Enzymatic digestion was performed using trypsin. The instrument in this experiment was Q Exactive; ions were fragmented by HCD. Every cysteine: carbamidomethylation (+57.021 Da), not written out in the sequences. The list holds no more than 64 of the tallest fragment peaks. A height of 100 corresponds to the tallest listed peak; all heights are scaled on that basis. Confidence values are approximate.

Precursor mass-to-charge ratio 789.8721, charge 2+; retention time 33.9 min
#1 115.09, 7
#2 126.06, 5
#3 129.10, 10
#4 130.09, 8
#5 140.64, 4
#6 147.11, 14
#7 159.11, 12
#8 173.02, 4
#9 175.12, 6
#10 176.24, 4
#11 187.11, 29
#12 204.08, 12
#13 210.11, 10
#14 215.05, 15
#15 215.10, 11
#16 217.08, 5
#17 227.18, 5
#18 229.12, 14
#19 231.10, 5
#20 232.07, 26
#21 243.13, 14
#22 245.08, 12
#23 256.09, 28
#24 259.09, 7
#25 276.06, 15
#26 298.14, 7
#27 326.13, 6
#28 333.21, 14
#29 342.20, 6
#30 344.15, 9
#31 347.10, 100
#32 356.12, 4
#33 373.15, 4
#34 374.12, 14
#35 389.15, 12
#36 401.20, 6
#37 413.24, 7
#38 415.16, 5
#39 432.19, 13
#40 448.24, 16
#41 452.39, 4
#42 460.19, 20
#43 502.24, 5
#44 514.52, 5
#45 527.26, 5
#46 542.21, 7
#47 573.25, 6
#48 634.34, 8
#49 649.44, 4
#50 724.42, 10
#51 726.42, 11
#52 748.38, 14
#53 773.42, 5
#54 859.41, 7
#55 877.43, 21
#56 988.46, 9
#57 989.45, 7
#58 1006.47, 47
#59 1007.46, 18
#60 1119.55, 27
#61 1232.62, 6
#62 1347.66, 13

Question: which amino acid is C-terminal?
K = lysine.

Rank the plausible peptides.
ACDLLEENSVDSVK
Probability correct: 99%

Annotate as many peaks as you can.
147.11: y1
333.21: y3
448.24: y4
634.34: y6
748.38: y7
877.43: y8
1006.47: y9
1119.55: y10
1232.62: y11
1347.66: y12
232.07: b2
347.10: b3
460.19: b4
129.10: y1-H2O
130.09: y1-NH3
859.41: y8-H2O
988.46: y9-H2O
989.45: y9-NH3
204.08: a2
432.19: a4
159.11: internal SV-CO
187.11: internal SV
215.10: internal VD
227.18: internal LL
229.12: internal DL
231.10: internal EE-CO
243.13: internal LE
259.09: internal EE
276.06: internal CD
342.20: internal DLL
389.15: internal CDL
401.20: internal VDSV

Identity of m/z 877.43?
m/z 877.43 is y8: the last 8 residues (ENSVDSVK), charge 1+.

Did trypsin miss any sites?
Count: 0.